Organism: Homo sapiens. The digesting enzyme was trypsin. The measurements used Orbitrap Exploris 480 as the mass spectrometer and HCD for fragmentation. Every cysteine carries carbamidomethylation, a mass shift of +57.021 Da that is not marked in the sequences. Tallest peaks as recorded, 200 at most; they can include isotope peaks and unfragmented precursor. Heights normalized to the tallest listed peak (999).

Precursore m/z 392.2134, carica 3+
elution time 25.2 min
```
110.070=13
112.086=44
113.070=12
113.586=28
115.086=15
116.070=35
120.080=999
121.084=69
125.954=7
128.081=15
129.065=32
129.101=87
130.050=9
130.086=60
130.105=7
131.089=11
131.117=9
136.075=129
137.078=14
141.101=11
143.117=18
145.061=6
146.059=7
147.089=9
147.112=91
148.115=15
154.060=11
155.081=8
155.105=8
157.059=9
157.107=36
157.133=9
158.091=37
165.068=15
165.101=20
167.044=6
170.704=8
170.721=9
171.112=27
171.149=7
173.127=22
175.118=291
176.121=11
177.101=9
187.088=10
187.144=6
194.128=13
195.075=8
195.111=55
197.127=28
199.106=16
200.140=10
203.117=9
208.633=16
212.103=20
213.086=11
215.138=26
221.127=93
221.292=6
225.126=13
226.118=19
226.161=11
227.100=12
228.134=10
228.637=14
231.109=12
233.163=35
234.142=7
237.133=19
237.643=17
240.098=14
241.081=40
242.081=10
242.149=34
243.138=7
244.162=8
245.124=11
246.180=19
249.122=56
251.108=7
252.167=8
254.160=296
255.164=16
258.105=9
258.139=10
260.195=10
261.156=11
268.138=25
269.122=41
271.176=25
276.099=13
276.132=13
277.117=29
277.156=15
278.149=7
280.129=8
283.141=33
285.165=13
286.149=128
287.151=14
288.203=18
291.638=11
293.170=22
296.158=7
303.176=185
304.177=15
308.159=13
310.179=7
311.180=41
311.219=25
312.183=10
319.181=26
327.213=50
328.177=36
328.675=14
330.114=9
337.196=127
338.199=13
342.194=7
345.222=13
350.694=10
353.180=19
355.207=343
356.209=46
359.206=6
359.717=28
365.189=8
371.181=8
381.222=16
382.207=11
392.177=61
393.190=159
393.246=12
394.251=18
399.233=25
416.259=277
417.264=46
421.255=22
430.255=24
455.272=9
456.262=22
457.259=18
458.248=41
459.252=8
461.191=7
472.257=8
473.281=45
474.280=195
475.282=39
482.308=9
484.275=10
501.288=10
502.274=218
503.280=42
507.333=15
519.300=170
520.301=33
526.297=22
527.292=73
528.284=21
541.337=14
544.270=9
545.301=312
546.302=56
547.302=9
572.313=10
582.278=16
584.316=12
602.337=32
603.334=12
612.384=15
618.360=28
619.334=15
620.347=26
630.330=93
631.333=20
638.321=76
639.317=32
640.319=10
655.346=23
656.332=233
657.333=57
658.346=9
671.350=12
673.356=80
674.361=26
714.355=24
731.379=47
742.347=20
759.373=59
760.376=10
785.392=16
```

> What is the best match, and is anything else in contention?
#1 RPTFQELQR, firm, 99%

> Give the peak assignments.
112.086 is immonium R-NH3 | 120.080 is immonium F | 121.084 is immonium F M+1 | 157.107 is y1-H2O | 158.091 is y1-NH3 | 171.112 is int(PT-CO) | 175.118 is y1 | 176.121 is y1 M+1 | 199.106 is int(PT) | 208.633 is y3^2+ | 221.127 is int(TF-CO) | 231.109 is int(TF-H2O) | 237.133 is b2-NH3 | 240.098 is int(QE-H2O) | 242.149 is int(LQ) | 249.122 is int(TF) | 254.160 is b2 | 255.164 is b2 M+1 | 258.105 is int(QE) | 276.132 is int(FQ) | 285.165 is y2-H2O | 286.149 is y2-NH3 | 287.151 is y2-NH3 M+1 | 303.176 is y2 | 304.177 is y2 M+1 | 327.213 is a3 | 328.177 is y5-H2O^2+ | 328.675 is y5-H2O^2+ M+1 | 337.196 is b3-H2O | 338.199 is b3-H2O M+1 | 355.207 is b3 | 356.209 is b3 M+1 | 371.181 is b6-H2O^2+ | 399.233 is y3-NH3 | 416.259 is y3 | 417.264 is y3 M+1 | 474.280 is a4 | 475.282 is a4 M+1 | 502.274 is b4 | 503.280 is b4 M+1 | 527.292 is y4-H2O | 545.301 is y4 | 546.302 is y4 M+1 | 547.302 is y4 M+2 | 602.337 is a5 | 630.330 is b5 | 631.333 is b5 M+1 | 655.346 is y5-H2O | 656.332 is y5-NH3 | 657.333 is y5-NH3 M+1 | 673.356 is y5 | 674.361 is y5 M+1 | 731.379 is a6 | 742.347 is b6-NH3 | 759.373 is b6 | 760.376 is b6 M+1

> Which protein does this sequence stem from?
tRNA endonuclease ANKZF1 (ANKZF1, Q9H8Y5), residues 330 to 338.

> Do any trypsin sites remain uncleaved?
No, none.

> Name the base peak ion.
At m/z 120.080 the ion is immonium F, which denotes the immonium ion of phenylalanine.

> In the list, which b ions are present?
b2, b3, b4, b5 and b6.